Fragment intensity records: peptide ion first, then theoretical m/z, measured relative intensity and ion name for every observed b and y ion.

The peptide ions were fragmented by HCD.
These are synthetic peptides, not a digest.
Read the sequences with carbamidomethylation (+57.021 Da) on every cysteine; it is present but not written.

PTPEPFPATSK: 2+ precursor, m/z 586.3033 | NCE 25
* 199.11	25 [b(2)]
* 374.21	5 [y(7)(2+)]
* 425.20	4 [b(4)]
* 487.25	100 [y(9)(2+)]
* 503.28	4 [y(5)]
* 537.78	11 [y(10)(2+)]
* 747.40	35 [y(7)]
* 876.45	2 [y(8)]
* 973.50	41 [y(9)]
* 1074.55	2 [y(10)]

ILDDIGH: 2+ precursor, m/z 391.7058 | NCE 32
* 156.08	84 [y(1)]
* 213.10	100 [y(2)]
* 227.18	7 [b(2)]
* 326.18	28 [y(3)]
* 441.21	9 [y(4)]
* 556.24	37 [y(5)]
* 669.32	23 [y(6)]

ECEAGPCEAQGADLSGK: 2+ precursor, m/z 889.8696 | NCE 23
* 204.13	31 [y(2)]
* 290.08	19 [b(2)]
* 291.17	44 [y(3)]
* 404.25	19 [y(4)]
* 419.12	31 [b(3)]
* 490.16	38 [b(4)]
* 519.28	38 [y(5)]
* 547.18	31 [b(5)]
* 590.31	12 [y(6)]
* 616.78	44 [y(12)(2+)]
* 645.29	44 [y(13)(2+)]
* 647.34	69 [y(7)]
* 680.81	38 [y(14)(2+)]
* 745.33	31 [y(15)(2+)]
* 775.39	38 [y(8)]
* 804.27	6 [b(7)]
* 825.35	12 [y(16)(2+)]
* 846.43	50 [y(9)]
* 933.31	12 [b(8)]
* 975.47	19 [y(10)]
* 1004.34	12 [b(9)]
* 1132.40	19 [b(10)]
* 1232.56	75 [y(12)]
* 1260.46	6 [b(12)]
* 1289.58	100 [y(13)]
* 1360.62	31 [y(14)]
* 1488.57	12 [b(14)]
* 1489.66	12 [y(15)]

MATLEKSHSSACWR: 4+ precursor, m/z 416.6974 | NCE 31
* 175.12	81 [y(1)]
* 203.08	18 [b(2)]
* 261.12	11 [y(3)(2+)]
* 296.64	5 [y(4)(2+)]
* 304.13	7 [b(3)]
* 361.20	90 [y(2)]
* 383.67	4 [y(6)(2+)]
* 449.73	3 [b(8)(2+)]
* 452.20	29 [y(7)(2+)]
* 454.22	37 [y(11)(3+)]
* 487.90	32 [y(12)(3+)]
* 495.71	30 [y(8)(2+)]
* 511.58	29 [y(13)(3+)]
* 521.23	100 [y(3)]
* 559.76	61 [y(9)(2+)]
* 592.27	80 [y(4)]
* 624.28	85 [y(10)(2+)]
* 679.30	70 [y(5)]
* 680.82	93 [y(11)(2+)]
* 731.35	30 [y(12)(2+)]
* 766.33	83 [y(6)]
* 903.39	25 [y(7)]
* 990.42	32 [y(8)]
* 1118.52	4 [y(9)]

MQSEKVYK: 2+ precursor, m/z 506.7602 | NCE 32
* 147.11	22 [y(1)]
* 260.11	35 [b(2)]
* 310.18	14 [y(2)]
* 347.14	4 [b(3)]
* 409.24	10 [y(3)]
* 441.24	11 [y(7)(2+)]
* 537.34	10 [y(4)]
* 666.38	5 [y(5)]
* 703.34	6 [b(6)]
* 753.41	100 [y(6)]
* 866.41	5 [b(7)]
* 881.47	27 [y(7)]

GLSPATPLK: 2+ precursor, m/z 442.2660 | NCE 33
* 147.11	74 [y(1)]
* 171.11	63 [b(2)]
* 258.14	20 [b(3)]
* 260.20	30 [y(2)]
* 313.70	98 [y(6)(2+)]
* 357.25	100 [y(3)]
* 458.30	39 [y(4)]
* 529.33	41 [y(5)]
* 626.39	58 [y(6)]
* 713.42	29 [y(7)]

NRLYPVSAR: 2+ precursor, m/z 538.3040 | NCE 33
* 175.12	52 [y(1)]
* 246.16	4 [y(2)]
* 265.16	4 [y(5)(2+)]
* 271.15	22 [b(2)]
* 274.15	2 [b(4)(2+)]
* 322.68	8 [b(5)(2+)]
* 333.19	4 [y(3)]
* 346.69	2 [y(6)(2+)]
* 384.24	6 [b(3)]
* 415.73	3 [b(7)(2+)]
* 432.26	2 [y(4)]
* 481.28	5 [y(8)(2+)]
* 529.31	100 [y(5)]
* 547.30	36 [b(4)]
* 692.37	42 [y(6)]
* 743.42	24 [b(6)]
* 805.46	56 [y(7)]
* 830.45	15 [b(7)]
* 901.49	17 [b(8)]

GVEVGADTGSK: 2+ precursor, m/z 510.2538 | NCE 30
* 147.11	13 [y(1)]
* 157.10	49 [b(2)]
* 234.14	4 [y(2)]
* 286.14	36 [b(3)]
* 291.17	7 [y(3)]
* 318.15	5 [y(7)(2+)]
* 392.21	19 [y(4)]
* 507.24	17 [y(5)]
* 578.28	11 [y(6)]
* 635.30	100 [y(7)]
* 734.37	47 [y(8)]
* 863.41	37 [y(9)]

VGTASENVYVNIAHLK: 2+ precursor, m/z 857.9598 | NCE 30
* 147.11	5 [y(1)]
* 157.10	4 [b(2)]
* 258.14	16 [b(3)]
* 260.20	10 [y(2)]
* 329.18	7 [b(4)]
* 397.26	25 [y(3)]
* 416.21	3 [b(5)]
* 468.29	25 [y(4)]
* 545.26	4 [b(6)]
* 581.38	9 [y(5)]
* 585.84	2 [y(10)(2+)]
* 650.36	1 [y(11)(2+)]
* 659.30	9 [b(7)]
* 693.87	7 [y(12)(2+)]
* 695.42	35 [y(6)]
* 728.36	4 [b(14)(2+)]
* 729.39	7 [y(13)(2+)]
* 758.37	14 [b(8)]
* 779.91	7 [y(14)(2+)]
* 784.91	2 [b(15)(2+)]
* 794.49	33 [y(7)]
* 808.43	8 [y(15)(2+)]
* 921.43	5 [b(9)]
* 957.55	100 [y(8)]
* 1020.50	3 [b(10)]
* 1056.62	25 [y(9)]
* 1134.54	2 [b(11)]
* 1170.66	41 [y(10)]
* 1247.63	3 [b(12)]
* 1299.71	22 [y(11)]
* 1318.66	2 [b(13)]
* 1386.74	31 [y(12)]
* 1455.72	2 [b(14)]
* 1457.77	5 [y(13)]

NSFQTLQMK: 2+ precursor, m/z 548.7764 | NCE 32
* 147.11	38 [y(1)]
* 202.08	66 [b(2)]
* 278.15	42 [y(2)]
* 349.15	34 [b(3)]
* 374.70	4 [y(6)(2+)]
* 406.21	32 [y(3)]
* 448.24	6 [y(7)(2+)]
* 477.21	2 [b(4)]
* 491.75	1 [y(8)(2+)]
* 519.30	37 [y(4)]
* 578.26	2 [b(5)]
* 620.34	100 [y(5)]
* 691.34	1 [b(6)]
* 748.40	75 [y(6)]
* 819.40	6 [b(7)]
* 895.47	68 [y(7)]
* 982.50	13 [y(8)]

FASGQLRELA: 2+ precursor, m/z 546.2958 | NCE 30
* 203.14	3 [y(2)]
* 219.11	48 [b(2)]
* 306.14	7 [b(3)]
* 437.24	3 [y(8)(2+)]
* 445.23	7 [b(8)(2+)]
* 472.76	2 [y(9)(2+)]
* 488.28	16 [y(4)]
* 491.22	1 [b(5)]
* 501.77	1 [b(9)(2+)]
* 601.37	17 [y(5)]
* 729.43	7 [y(6)]
* 760.41	3 [b(7)]
* 786.45	22 [y(7)]
* 873.48	100 [y(8)]
* 889.45	8 [b(8)]
* 944.52	21 [y(9)]

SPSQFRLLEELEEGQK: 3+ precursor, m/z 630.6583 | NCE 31
* 147.11	11 [y(1)]
* 185.09	27 [b(2)]
* 272.12	2 [b(3)]
* 275.17	1 [y(2)]
* 332.19	13 [y(3)]
* 352.18	6 [y(6)(2+)]
* 400.18	1 [b(4)]
* 408.72	5 [b(7)(2+)]
* 461.24	11 [y(4)]
* 465.26	3 [b(8)(2+)]
* 529.79	3 [b(9)(2+)]
* 590.28	15 [y(5)]
* 594.31	6 [b(10)(2+)]
* 672.36	9 [y(11)(2+)]
* 703.36	17 [y(6)]
* 715.37	2 [b(12)(2+)]
* 745.90	25 [y(12)(2+)]
* 809.93	25 [y(13)(2+)]
* 816.44	4 [b(7)]
* 832.40	13 [y(7)]
* 853.44	100 [y(14)(2+)]
* 901.97	9 [y(15)(2+)]
* 929.52	3 [b(8)]
* 961.45	13 [y(8)]
* 1058.56	3 [b(9)]
* 1074.53	4 [y(9)]
* 1187.61	6 [b(10)]